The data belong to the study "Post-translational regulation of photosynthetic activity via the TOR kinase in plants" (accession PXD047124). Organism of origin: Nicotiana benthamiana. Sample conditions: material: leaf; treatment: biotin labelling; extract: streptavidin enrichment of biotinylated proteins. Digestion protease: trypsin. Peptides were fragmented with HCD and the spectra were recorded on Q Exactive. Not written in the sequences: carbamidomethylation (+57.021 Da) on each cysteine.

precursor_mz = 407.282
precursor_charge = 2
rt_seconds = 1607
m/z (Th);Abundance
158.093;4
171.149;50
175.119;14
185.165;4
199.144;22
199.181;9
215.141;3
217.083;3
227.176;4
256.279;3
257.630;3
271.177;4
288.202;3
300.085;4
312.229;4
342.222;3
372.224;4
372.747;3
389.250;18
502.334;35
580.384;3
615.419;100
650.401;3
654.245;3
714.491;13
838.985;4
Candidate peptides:
1) VVILTLR - very strong
PTMs: none | Backbone bonds with an ion: 6 of 6 | Order not shown by the fragments: none
Assignments: {"158.093": "y1-NH3", "171.149": "a2", "175.119": "y1", "199.144": "b2", "199.181": "int(IL-CO)", "215.141": "int(LT)", "227.176": "int(IL)", "271.177": "y2-NH3", "288.202": "y2", "312.229": "b3", "372.224": "y3-NH3", "389.250": "y3", "502.334": "y4", "615.419": "y5", "714.491": "y6"}